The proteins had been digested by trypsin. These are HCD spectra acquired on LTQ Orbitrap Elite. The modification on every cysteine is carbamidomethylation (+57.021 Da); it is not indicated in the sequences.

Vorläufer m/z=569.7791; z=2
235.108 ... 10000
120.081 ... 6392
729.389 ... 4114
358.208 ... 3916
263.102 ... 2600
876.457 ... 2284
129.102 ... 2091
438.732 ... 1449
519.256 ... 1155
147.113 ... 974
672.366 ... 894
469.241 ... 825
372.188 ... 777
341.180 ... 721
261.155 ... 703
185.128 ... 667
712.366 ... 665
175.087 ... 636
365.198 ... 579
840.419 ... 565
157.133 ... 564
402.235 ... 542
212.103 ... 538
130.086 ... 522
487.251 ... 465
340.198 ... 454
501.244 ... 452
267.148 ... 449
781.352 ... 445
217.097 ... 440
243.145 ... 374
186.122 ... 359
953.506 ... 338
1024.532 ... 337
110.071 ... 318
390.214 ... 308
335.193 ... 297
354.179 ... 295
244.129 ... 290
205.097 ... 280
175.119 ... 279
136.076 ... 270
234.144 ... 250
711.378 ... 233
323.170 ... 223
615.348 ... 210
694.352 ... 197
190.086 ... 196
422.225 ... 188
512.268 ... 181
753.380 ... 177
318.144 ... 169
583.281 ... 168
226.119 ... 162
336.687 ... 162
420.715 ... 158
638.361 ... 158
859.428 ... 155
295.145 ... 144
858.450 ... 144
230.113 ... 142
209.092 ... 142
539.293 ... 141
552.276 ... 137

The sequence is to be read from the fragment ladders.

From precursor m/z 569.7791 and charge 2+, the neutral mass comes to 1137.544 Da.

y-ion ladder, read starting at the C-terminus, from H2O plus a proton (19.018):
y1 147.113: +128.095 = K
y2 261.155: +114.042 = N
y3 358.208: +97.053 = P
y4 487.251: +129.043 = E
y5 615.348: +128.097 = K
y6 672.366: +57.018 = G
y7 729.389: +57.023 = G
y8 876.457: +147.068 = F
Gap between the last y ion and the whole peptide (MH+): 262.09 = a gap (could be D + F, or M + M, in either order)

Starting from a proton (1.007), the b series reads from the N-terminus:
b2 263.102: +262.095 = a gap (could be D + F, or M + M, in either order)
b ion 781.352: +518.250 = a gap, left open
Delta (MH+ - H2O - last b): 339.19 = a gap, left open

Result: <gap 262.095>FGGKEPNK, incomplete where a mass is shown.

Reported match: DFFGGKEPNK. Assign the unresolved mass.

DF weighs 262.095, for the gap of 262.095.
Its calculated mass is 1137.545 Da, and the precursor gives 1137.544.

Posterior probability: 0.99
Ions assigned: Imm-F at 120.081; y1-H2O at 129.102; y1-NH3 at 130.086; y1 at 147.113; int(GK) at 186.122; int(FG) at 205.097; int(PN) at 212.103; a2 at 235.108; y2-H2O at 243.145; y2-NH3 at 244.129; y2 at 261.155; b2 at 263.102; int(FF-CO) at 267.148; int(FF) at 295.145; b6-NH3(2+) at 318.144; y6(2+) at 336.687; y3-H2O at 340.198; y3-NH3 at 341.180; y3 at 358.208; y7(2+) at 365.198; int(GGKE) at 372.188; int(FGGK) at 390.214; y8(2+) at 438.732; y4-H2O at 469.241; y4 at 487.251; y9(2+) at 512.268; y5 at 615.348; y6 at 672.366; y7-H2O at 711.378; y7-NH3 at 712.366; y7 at 729.389; b7 at 781.352; y8-H2O at 858.450; y8-NH3 at 859.428; y8 at 876.457